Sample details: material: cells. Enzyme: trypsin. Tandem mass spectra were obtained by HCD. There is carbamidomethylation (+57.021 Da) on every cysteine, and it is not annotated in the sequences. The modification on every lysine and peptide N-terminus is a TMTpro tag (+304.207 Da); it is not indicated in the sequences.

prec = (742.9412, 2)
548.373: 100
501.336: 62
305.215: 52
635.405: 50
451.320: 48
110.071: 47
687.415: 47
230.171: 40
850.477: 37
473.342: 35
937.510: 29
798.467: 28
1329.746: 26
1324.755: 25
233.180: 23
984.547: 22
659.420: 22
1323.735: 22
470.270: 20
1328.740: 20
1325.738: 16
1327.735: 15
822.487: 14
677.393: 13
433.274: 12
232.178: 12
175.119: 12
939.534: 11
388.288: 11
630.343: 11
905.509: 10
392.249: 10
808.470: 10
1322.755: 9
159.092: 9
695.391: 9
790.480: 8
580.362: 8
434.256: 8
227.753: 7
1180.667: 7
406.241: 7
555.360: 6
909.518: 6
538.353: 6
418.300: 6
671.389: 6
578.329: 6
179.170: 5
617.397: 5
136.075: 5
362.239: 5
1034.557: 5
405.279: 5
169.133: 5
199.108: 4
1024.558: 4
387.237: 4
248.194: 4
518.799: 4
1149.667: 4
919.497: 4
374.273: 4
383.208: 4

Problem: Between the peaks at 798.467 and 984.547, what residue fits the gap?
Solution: The match is tryptophan (W): gap 186.080, residue mass 186.079.

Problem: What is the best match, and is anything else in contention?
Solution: PVWYSPK
Conf.: almost certain

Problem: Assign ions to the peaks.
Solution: imm Y (136.075) | imm W (159.092) | intact tag (305.215) | a1 (374.273) | y1 (451.320) | a2 (473.342) | b2 (501.336) | y2 (548.373) | y3-H2O (617.397) | y3 (635.405) | a3 (659.420) | b3 (687.415) | y4 (798.467) | a4 (822.487) | b4 (850.477) | a5 (909.518) | b5-H2O (919.497) | b5 (937.510) | y5 (984.547) | b6 (1034.557)

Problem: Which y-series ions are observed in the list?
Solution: y1, y2, y3, y4 and y5.

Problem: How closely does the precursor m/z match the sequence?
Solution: -0.4 ppm, based on a calculated m/z of 742.9415.

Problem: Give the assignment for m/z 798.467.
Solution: What appears at m/z 798.467 is y4, namely the last 4 residues (YSPK), charge 1+.

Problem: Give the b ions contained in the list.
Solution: b2, b3, b4, b5 and b6.